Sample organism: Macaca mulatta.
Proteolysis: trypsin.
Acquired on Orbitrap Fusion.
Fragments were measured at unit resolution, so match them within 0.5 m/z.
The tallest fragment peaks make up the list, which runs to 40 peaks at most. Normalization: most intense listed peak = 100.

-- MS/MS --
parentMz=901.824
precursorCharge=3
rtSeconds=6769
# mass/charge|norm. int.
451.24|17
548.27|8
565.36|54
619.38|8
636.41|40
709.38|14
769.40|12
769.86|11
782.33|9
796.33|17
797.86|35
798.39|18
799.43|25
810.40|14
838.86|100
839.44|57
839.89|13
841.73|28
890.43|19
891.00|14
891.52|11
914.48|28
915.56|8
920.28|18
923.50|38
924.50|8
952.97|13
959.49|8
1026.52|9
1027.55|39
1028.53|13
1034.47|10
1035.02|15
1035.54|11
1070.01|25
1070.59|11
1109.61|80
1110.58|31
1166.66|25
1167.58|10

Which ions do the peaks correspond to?
y(1) 451.24 | y(2)-17 548.27 | y(2) 565.36 | y(3)-17 619.38 | y(3) 636.41 | b(3) 709.38 | y(11)(2+) 769.40 | b(11)(2+) or y(4)-17 782.33 | y(12)(2+) 797.86 | y(4) 799.43 | b(4) 810.40 | b(12)(2+) 838.86 | y(13)(2+) 891.00 | y(5) 914.48 | y(5) 13C 915.56 | b(5) 923.50 | b(5) 13C 924.50 | b(14)(2+) 952.97 | y(6) 1027.55 | y(6) 13C 1028.53 | b(15)(2+) 1035.02 | b(16)(2+) 1070.01 | b(6) 1109.61 | b(6) 13C 1110.58 | b(7) 1166.66 | b(7) 13C 1167.58

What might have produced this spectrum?
[TMTpro]-YQLTLWGPEGNILDYANK[TMTpro]
Confidence in the match: almost certain

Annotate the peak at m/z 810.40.
m/z 810.40 corresponds to b(4), i.e. the first 4 residues (YQLT), charge 1+.

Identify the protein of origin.
Alpha-N-acetylglucosaminidase (NAGLU, A0A5F8AMJ9), residues 644 to 661 (not unique: other genes encoding it, 1).

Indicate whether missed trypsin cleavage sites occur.
No missed cleavages.